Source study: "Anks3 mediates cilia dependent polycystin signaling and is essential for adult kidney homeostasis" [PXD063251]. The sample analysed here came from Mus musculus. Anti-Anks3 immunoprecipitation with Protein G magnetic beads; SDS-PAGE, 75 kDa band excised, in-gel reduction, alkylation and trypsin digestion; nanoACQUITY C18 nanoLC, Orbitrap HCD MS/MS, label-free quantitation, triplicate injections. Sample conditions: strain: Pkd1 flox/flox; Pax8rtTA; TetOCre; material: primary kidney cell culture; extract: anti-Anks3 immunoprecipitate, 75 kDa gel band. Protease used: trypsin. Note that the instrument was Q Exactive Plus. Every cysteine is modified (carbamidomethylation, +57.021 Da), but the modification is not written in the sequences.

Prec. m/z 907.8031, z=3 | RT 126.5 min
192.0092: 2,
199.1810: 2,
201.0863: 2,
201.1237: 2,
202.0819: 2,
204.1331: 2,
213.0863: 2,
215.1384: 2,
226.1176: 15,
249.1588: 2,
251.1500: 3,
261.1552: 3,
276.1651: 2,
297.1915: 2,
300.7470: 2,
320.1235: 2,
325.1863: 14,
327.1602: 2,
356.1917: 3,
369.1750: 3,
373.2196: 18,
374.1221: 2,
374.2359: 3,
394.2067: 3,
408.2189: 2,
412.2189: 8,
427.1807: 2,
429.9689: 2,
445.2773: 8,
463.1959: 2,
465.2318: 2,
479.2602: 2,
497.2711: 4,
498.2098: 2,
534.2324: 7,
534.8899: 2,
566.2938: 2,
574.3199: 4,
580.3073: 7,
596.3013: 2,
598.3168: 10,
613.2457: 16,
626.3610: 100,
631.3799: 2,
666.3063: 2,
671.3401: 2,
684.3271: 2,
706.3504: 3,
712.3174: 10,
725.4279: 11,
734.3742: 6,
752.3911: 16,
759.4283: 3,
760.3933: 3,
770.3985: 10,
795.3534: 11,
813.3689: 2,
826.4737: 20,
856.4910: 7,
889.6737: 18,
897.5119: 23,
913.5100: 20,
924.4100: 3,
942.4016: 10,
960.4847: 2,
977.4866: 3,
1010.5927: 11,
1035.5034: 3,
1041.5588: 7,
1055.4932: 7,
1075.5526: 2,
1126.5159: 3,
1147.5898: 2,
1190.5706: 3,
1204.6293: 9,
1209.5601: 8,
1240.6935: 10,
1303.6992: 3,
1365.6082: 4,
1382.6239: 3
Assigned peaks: int AE 201.0863; int VT 201.1237; int PQ 226.1176; y(2) 276.1651; int PQV 325.1863; y(3)-NH3 356.1917; int PAAE 369.1750; y(3) 373.2196; int PQVS 412.2189; b(5)-H2O 479.2602; b(5) 497.2711; b(6)-H2O 566.2938; int PQVSSV 598.3168; int PAAEED 613.2457; y(6) 626.3610; b(7) 671.3401; y(7) 725.4279; b(8)-H2O 752.3911; b(8) 770.3985; y(8) 826.4737; y(9) 897.5119; y(10) 1010.5927; y(12) 1240.6935; b(14)-NH3 1365.6082; b(14) 1382.6239
Peptide: ATPQVSSVPAAEEDVTEIATVPGVPTR 90%
Theoretical neutral mass: 2720.3869 Da; Bonds covered: 12 of 26; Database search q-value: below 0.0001; Protein: GAS2-like protein 1 (Gas2l1, Q8JZP9); Location: 170-196; Residues whose order the peaks leave open: A1-V5, P9-D14, T16-E17, P22-V24, T26-R27